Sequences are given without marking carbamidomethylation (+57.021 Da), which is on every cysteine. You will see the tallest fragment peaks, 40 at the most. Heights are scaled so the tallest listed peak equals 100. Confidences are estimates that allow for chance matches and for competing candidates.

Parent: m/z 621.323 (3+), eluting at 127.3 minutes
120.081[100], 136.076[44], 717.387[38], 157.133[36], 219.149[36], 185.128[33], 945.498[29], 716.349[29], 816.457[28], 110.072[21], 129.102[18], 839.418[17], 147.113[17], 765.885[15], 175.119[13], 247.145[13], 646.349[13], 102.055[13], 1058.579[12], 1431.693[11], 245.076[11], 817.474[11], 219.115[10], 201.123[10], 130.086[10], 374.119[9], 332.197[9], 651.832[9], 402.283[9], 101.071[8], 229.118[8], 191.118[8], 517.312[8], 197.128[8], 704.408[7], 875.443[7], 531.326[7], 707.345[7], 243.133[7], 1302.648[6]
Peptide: LAFVEDELEVAEDRVK [99%]
Modifications: none | Molecular formula: C82H132N20O29 | Theoretical neutral mass: 1860.9469 Da | Matched intensity: 79% | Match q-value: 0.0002 | Source protein: AAEL002759-PD (AaeL_AAEL002759, A0A1S4F2P7) | Species: Aedes aegypti | Residues whose order the peaks leave open: L1-A2, D6-E7, R14-V15
Peak labels:
120.081[100] immonium F, 136.076[44] ?, 717.387[38] y6, 157.133[36] a2, 219.149[36] internal FV-28, 185.128[33] b2, 945.498[29] y8, 716.349[29] y12^2+, 816.457[28] y7, 110.072[21] ?, 129.102[18] y1-18, 839.418[17] y14^2+, 147.113[17] y1, 765.885[15] y13^2+, 175.119[13] ?, 247.145[13] internal FV, 646.349[13] y5, 102.055[13] immonium E, 1058.579[12] y9, 1431.693[11] y12, 245.076[11] internal ED, 817.474[11] ?, 219.115[10] ?, 201.123[10] internal VE-28, 130.086[10] y1-17, 374.119[9] internal EDE, 332.197[9] b3, 651.832[9] y11^2+, 402.283[9] y3, 101.071[8] ?, 229.118[8] internal VE, 191.118[8] ?, 517.312[8] y4, 197.128[8] ?, 704.408[7] ?, 875.443[7] ?, 531.326[7] ?, 707.345[7] y12-18^2+, 243.133[7] internal EL, 1302.648[6] y11

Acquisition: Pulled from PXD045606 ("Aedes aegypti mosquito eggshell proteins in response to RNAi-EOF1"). organism=Aedes aegypti aegypti. The peptides come from proteins digested with trypsin. The peptides were measured on Q Exactive Plus.